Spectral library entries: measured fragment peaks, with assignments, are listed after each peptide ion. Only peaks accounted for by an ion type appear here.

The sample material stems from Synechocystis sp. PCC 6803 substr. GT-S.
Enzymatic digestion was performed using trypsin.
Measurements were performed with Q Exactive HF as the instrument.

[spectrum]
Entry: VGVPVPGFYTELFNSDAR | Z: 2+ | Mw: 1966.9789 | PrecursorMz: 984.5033
n,m/e,Abund,assignment
1,136.075,18,imm Y
2,155.081,30,int. PG
3,169.134,301,int. VP-CO
4,175.118,37,y1
5,197.128,240,int. VP
6,246.156,174,y2
7,254.149,28,int. GVP
8,256.164,77,b3
9,296.196,68,int. VPV
10,302.149,42,int. PGF
11,325.222,36,a4
12,353.218,388,b4
13,424.293,168,a5
14,452.286,163,b5
15,465.209,25,int. PGFY
16,498.267,91,int. PVPGF
17,562.253,36,y5
18,709.326,115,y6
19,749.854,27,y13-H2O^2
20,750.352,39,y13-NH3^2
21,758.855,752,y13^2
22,759.355,795,y13^2 iso1
23,808.395,72,y14^2
24,822.412,83,y7
25,856.926,77,y15^2
26,857.421,114,y15^2 iso1
27,951.445,29,y8
28,1052.499,144,y9
29,1215.576,133,y10
30,1362.619,31,y11
31,1419.663,39,y12
32,1516.703,1000,y13
33,1615.771,25,y14
34,1712.808,145,y15
Estimated confidence: 0.90

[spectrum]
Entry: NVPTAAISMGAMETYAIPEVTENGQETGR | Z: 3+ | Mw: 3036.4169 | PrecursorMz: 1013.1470
n,m/e,Abund,assignment
1,214.118,97,b2
2,227.102,96,int. PE
3,232.141,24,y2
4,235.107,13,int. YA
5,252.134,13,int. PTA-H2O
6,270.145,17,int. PTA
7,326.171,59,int. PEV
8,333.188,34,y3
9,336.154,19,int. TYA
10,341.181,39,int. PTAA
11,427.216,18,int. PEVT
12,454.266,56,int. PTAAI
13,462.230,25,y4
14,483.255,16,b5
15,537.267,13,b6-NH3
16,541.299,12,int. PTAAIS
17,554.293,50,b6
18,647.311,59,y6
19,649.803,20,y12-H2O^2
20,658.807,279,y12^2
21,667.376,124,b7
22,670.304,13,int. PEVTEN
23,715.349,24,y13^2
24,715.845,27,y13^2 iso1
25,754.414,17,b8
26,761.352,76,y7
27,867.440,13,b9-H2O
28,885.447,22,b9
29,890.393,52,y8
30,991.444,118,y9
31,1090.513,70,y10
32,1219.553,29,y11
33,1273.589,28,b13
34,1298.594,26,y12-H2O
35,1299.589,61,y12-NH3
36,1316.608,1000,y12
37,1356.634,37,b14-H2O
38,1374.640,32,b14
39,1412.668,11,y27^2
40,1429.693,57,y13
41,1500.725,41,y14
42,1501.733,46,y14 iso1
43,1519.684,14,b15-H2O
44,1590.725,18,b16-H2O
45,1591.723,21,b16-NH3
46,1608.741,64,b16
47,1663.796,14,y15
48,1703.800,12,b17-H2O
49,1721.835,31,b17
Estimated confidence: 0.99

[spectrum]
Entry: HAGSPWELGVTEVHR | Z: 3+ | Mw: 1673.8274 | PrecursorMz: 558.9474
n,m/e,Abund,assignment
1,84.045,63,imm E-H2O
2,86.097,1000,imm L/I
3,102.055,139,imm E
4,110.071,135,imm H
5,112.087,158,imm R-NH3
6,159.092,71,imm W
7,175.118,726,y1
8,353.150,103,b4
9,411.244,92,y3
10,468.221,77,b9^2
11,540.282,101,y4
12,636.279,136,b6
13,641.335,242,y5
14,740.401,69,y6
15,765.328,233,b7
16,797.423,326,y7
17,910.505,116,y8
Estimated confidence: 0.99

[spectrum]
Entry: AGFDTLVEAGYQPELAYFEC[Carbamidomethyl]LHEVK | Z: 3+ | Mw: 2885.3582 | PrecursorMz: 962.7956
n,m/e,Abund,assignment
1,215.138,67,int. TL
2,217.081,50,int. DT
3,221.091,43,int. GY
4,226.118,37,int. QP
5,227.103,92,int. PE
6,246.180,60,y2
7,263.102,66,int. FD
8,276.134,50,b3
9,292.129,144,int. YQ
10,312.155,38,int. DTL-H2O
11,320.123,60,int. GFD
12,330.166,37,int. DTL
13,340.186,55,int. PEL
14,349.152,78,int. GYQ
15,364.151,49,int. FDT
16,375.221,66,y3
17,391.160,242,b4
18,411.223,49,int. PELA
19,420.186,89,int. AGYQ
20,421.172,108,int. GFDT
21,429.234,38,int. DTLV
22,474.197,116,b5-H2O
23,492.203,109,b5
24,512.283,113,y4
25,522.255,40,y8-H2O^2
26,577.298,91,a6
27,587.282,245,b6-H2O
28,605.291,216,b6
29,648.299,117,y10^2
30,676.363,42,a7
31,686.349,99,b7-H2O
32,704.361,137,b7
33,785.399,97,y6
34,815.398,44,b8-H2O
35,817.897,296,y13^2
36,818.398,336,y13^2 iso1
37,833.400,78,b8
38,872.925,79,y14-H2O^2
39,873.419,164,y14-NH3^2
40,904.446,49,b9
41,914.439,112,y7
42,943.459,47,b10-H2O
43,991.974,150,y16^2
44,1027.492,131,y17^2
45,1027.988,188,y17^2 iso1
46,1061.508,231,y8
47,1083.009,48,y18-H2O^2
48,1083.506,75,y18-NH3^2
49,1092.010,166,y18^2
50,1092.509,267,y18^2 iso1
51,1141.542,172,y19^2
52,1142.043,294,y19^2 iso1
53,1198.090,42,y20^2
54,1198.586,84,y20^2 iso1
55,1224.573,318,y9
56,1252.577,64,b12
57,1295.607,273,y10
58,1408.693,109,y11
59,1537.739,58,y12
60,1616.774,37,y13-H2O
61,1634.792,1000,y13
62,1745.815,49,y14-NH3
63,1762.839,48,y14
Estimated confidence: 0.99